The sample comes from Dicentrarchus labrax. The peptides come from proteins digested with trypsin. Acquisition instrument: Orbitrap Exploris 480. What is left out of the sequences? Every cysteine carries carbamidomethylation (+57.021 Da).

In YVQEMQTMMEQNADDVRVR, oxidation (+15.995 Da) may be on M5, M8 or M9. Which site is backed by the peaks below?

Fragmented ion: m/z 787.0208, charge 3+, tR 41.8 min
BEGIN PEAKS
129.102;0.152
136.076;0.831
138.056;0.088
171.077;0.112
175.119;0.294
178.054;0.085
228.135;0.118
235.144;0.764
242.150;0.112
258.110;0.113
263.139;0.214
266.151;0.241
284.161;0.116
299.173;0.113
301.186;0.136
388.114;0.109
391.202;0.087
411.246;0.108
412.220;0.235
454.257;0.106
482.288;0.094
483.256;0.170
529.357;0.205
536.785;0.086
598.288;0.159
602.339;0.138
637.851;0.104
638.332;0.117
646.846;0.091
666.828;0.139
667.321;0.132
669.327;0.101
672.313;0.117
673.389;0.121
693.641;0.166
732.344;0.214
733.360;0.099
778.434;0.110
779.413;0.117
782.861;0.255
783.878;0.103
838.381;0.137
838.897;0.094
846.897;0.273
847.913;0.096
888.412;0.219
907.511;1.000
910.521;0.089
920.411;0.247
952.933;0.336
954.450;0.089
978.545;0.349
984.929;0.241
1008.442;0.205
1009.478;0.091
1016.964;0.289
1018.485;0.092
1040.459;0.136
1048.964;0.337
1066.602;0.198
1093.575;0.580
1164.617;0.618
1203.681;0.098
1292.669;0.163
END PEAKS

Evidence: y12^2 at 732.344, y13^2 at 782.861 and y14^2 at 846.897. Fits M5. Does not fit M8. On the basis of y12^2 at 732.344, y13^2 at 782.861 and y14^2 at 846.897, the site that fits is M5, not M9. Site = M5; peptide = YVQEM(+15.99)QTMMEQNADDVRVR.

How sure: 99%
Matched peaks:
136.076	Y immonium
175.119	y1
235.144	a2
263.139	b2
391.202	b3
529.357	y4
536.785	y9^2
666.828	y11^2
732.344	y12^2
782.861	y13^2
838.381	y14-17^2
846.897	y14^2
888.412	y15-64^2
920.411	y15^2
952.933	y16-64^2
984.929	y16^2
1016.964	y17-64^2
1040.459	y17-17^2
1048.964	y17^2